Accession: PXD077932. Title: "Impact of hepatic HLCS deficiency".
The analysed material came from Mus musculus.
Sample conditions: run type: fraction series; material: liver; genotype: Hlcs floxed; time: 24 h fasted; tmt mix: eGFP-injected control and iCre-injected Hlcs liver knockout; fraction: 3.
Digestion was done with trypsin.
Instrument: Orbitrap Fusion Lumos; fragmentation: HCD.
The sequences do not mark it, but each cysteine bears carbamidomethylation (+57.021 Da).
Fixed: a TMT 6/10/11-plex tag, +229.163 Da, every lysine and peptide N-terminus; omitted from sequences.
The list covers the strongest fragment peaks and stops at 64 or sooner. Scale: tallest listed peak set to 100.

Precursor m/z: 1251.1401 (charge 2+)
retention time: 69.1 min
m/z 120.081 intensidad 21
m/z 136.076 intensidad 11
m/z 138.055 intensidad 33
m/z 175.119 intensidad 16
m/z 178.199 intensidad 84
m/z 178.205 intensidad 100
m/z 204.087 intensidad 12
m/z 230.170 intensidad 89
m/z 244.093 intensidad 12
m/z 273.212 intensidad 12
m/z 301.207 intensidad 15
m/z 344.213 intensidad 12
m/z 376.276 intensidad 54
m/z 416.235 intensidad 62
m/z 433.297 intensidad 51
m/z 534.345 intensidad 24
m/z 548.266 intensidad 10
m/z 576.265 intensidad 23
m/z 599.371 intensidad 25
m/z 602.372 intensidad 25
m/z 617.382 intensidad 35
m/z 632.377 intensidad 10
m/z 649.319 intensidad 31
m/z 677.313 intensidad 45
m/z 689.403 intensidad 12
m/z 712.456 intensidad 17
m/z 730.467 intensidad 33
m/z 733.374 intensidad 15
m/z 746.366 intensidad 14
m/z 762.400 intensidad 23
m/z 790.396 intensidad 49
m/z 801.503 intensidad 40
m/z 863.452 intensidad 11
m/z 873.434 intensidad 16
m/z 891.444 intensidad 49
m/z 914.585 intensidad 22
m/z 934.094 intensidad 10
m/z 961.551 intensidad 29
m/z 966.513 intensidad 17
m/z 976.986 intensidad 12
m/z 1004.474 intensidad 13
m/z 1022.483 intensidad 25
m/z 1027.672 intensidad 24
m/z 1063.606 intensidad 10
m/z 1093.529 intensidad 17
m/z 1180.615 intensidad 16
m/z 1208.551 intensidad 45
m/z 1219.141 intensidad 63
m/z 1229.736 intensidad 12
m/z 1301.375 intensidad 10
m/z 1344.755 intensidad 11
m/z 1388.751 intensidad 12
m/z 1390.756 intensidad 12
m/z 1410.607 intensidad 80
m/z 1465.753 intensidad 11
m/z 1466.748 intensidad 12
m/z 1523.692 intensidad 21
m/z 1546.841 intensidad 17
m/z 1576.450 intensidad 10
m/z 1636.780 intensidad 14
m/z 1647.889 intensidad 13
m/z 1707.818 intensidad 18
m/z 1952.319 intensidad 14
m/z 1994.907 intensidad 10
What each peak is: y1 +K 376.28, y2 +G 433.30, y3 +T 534.35, b1 +A 301.21, b2 +D 416.24, b3 +C 576.27, b4 +T 677.31, b5 +I 790.40, b6 +T 891.44, b7 +M 1022.48, b8 +A 1093.53, b9 +D 1208.55, b11 +SD 1410.61, b12 +L 1523.69, b13 +L 1636.78, b14 +A 1707.82, y4-CH4SO 617.38, y5-CH4SO 730.47, y6-CH4SO 801.50, y7-CH4SO 914.59, y7-NH3 961.55, y8-CH4SO 1027.67, y10-CH4SO 1229.74, y11-CH4SO 1344.76, y11-H2O 1390.76, y13-CH4SO 1546.84, y14-CH4SO 1647.89, b6-H2O 873.43, b7-H2O 1004.47, a1 273.21, a3 548.27, a4 649.32, a5 762.40, a6 863.45, precursor-CH4SO 2+ 1219.14, intact tag 230.17
Peptide: ADCTITMADSDLLALM[+15.9949]TGK (0.99)
Formula: C99[13C]8H183N23[15N]2O36S3
Error: +1.1 ppm
Intensity explained: 66%
Backbone bonds with an ion: 16 of 18
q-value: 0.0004
From protein: Sterol carrier protein 2 (Scp2, P32020)
Residues: 493-511
Measured neutral mass: 2500.266 Da